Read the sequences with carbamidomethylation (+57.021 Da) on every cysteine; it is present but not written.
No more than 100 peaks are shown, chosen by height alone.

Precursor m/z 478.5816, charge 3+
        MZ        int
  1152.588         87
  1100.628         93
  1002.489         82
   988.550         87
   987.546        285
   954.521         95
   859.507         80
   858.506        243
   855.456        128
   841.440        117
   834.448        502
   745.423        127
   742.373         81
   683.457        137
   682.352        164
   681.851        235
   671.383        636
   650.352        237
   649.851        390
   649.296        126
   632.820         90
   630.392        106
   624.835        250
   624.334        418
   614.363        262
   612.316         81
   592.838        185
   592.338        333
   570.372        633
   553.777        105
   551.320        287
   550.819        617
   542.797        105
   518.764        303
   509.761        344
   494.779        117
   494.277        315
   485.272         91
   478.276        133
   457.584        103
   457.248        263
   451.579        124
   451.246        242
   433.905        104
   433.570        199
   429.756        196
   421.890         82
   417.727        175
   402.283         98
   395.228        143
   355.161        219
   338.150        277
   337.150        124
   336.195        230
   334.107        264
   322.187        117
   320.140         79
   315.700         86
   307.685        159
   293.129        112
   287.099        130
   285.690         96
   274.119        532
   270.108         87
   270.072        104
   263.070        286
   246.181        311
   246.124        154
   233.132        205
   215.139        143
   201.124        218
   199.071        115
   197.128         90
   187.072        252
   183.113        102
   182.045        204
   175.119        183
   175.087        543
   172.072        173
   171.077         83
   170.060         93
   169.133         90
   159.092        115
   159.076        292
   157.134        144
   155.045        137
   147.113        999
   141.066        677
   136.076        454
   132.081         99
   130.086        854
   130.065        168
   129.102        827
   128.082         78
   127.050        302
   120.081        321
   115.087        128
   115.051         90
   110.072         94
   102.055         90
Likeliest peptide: ADM[+15.9949]LELDREVVK (confidence 99%)
Modifications: oxidation on M3 | Calculated monoisotopic mass: 1432.7232 Da | Error: -0.1 ppm | Bond coverage: 9 of 11 | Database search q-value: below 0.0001 | Order not fixed by the main ion series: R8-V10
Assigned peaks: y1 at 147.113 | y1-NH3 at 130.086 | y1-H2O at 129.102 | y9++ at 550.819 | y10++ at 624.334 | y11-CH4SO++ at 649.851 | y10-CH4SO++ at 592.338 | y8++ at 494.277 | y2 at 246.181 | a2 at 159.076 | y9++ isotope at 551.320 | y8 at 987.546 | b3 at 334.107 | precursor-CH4SO+++ at 457.248 | b2 at 187.072 | y10++ isotope at 624.835 | y7 at 858.506 | y11-CH4SO++ isotope at 650.352 | y11++ at 681.851 | y7++ at 429.756 | y10-CH4SO++ isotope at 592.838 | y11++ isotope at 682.352 | y6 at 745.423 | y8++ isotope at 494.779 | y5 at 630.392 | precursor-CH4SO+++ isotope at 457.584 | y9 at 1100.628 | y8-H2O++ at 485.272 | imm(E) at 102.055 | y8 isotope at 988.550 | b3-CH4SO at 270.108 | y5++ at 315.700 | y7 isotope at 859.507

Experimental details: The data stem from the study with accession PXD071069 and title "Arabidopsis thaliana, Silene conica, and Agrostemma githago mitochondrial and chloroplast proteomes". Digested with trypsin. Precursors were fragmented using HCD; instrument: Q Exactive HF.